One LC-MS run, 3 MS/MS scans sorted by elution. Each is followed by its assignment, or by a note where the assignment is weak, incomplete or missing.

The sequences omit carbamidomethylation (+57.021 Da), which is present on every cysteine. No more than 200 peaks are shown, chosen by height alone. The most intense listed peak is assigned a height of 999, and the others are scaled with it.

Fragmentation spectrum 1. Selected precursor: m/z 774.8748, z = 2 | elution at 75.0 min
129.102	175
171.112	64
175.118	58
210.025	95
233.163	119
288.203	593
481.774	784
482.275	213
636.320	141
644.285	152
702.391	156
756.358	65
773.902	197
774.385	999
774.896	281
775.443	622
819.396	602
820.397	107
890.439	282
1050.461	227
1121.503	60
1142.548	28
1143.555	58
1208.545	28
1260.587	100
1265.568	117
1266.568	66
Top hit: GIIGSACAPSGASTGSR
Estimated confidence: confident, 99%
Not ruled out: none in contention
Mods: only the fixed ones
Protein match: Enolase (eno, Q88MF9)
Residues: 30-46
Precursor neutral mass: 1547.735 Da
Termini: one end was not made by the enzyme
Order not shown by the fragments: G1-I2, P9-S16
Ions assigned:
- 171.11: b2
- 175.12: y1
- 819.40: y9
- 820.40: y9 iso1
- 890.44: y10
- 1050.46: y11
- 1121.50: y12
- 1208.55: y13
- 1265.57: y14
- 1266.57: y14 iso1

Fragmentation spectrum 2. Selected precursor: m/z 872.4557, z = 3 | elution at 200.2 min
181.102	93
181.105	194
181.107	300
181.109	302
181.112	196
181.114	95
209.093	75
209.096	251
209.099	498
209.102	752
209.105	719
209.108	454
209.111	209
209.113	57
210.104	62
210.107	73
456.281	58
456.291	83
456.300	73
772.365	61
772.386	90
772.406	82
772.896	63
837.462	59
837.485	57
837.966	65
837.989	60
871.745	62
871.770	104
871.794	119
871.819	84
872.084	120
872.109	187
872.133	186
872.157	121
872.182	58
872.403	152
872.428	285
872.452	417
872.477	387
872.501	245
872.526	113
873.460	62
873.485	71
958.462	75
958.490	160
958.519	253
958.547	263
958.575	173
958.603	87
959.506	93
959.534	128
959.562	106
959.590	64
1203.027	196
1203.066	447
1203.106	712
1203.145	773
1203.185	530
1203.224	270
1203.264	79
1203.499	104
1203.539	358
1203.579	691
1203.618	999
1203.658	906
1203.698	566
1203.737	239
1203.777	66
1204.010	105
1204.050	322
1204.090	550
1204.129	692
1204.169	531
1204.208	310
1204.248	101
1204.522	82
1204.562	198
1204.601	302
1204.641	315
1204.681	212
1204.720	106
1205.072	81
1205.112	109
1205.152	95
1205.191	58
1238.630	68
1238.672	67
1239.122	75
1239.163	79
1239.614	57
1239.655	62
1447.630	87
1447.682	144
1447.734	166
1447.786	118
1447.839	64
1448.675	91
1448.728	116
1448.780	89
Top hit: HAPSMLTSDLALRFDPIYEPIAR isolated at M+2
Estimated confidence: possible, 50%
Not ruled out: HAPAM(+15.99)LTSDLALRFDPIYEPIAR isolated at M+2 [unlikely, 10%]; something unlisted [possible, 40%]
Precursor neutral mass: 2614.345 Da (M+2 peak)
Ions assigned (first sequence):
- 181.11: a2
- 209.10: b2
- 456.29: y4
- 772.41: y13-NH3++
- 837.46: y14++
- 837.97: y14++ iso1
- 958.55: y8
- 1203.15: y21++
- 1238.63: y22++
- 1239.12: y22++ iso1
- 1239.61: y22++ iso2

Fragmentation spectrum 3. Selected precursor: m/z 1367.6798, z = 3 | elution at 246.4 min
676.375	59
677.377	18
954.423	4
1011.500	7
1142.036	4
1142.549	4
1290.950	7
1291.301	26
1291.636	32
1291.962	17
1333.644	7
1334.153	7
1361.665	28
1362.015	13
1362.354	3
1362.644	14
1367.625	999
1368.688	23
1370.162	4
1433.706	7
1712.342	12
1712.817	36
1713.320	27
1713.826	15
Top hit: LDHEQSEDRFAELSHILFDQAALAAGDSLKDPAAYVR isolated at M+2
Estimated confidence: possible, 60%
Not ruled out: something unlisted [possible, 40%]
Precursor neutral mass: 4100.018 Da (M+2 peak)
Ions assigned:
- 676.38: y6
- 677.38: y6 iso1
- 1142.04: b19++
- 1333.64: b23++
- 1334.15: b23++ iso1
- 1712.34: b31++

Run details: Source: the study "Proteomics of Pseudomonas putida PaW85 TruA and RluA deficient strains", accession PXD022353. This sample is of Pseudomonas putida KT2440 origin. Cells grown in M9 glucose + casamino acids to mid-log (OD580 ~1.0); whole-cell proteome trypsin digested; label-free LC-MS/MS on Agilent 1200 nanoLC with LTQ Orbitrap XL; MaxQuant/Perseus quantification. Recorded for this sample: strain: PaW85 (KT2440 isogenic); material: whole cells; genotype: rluA deletion; medium: M9 glucose + casamino acids; time: mid-log phase. Proteolysis: trypsin. Instrument used: LTQ Orbitrap XL.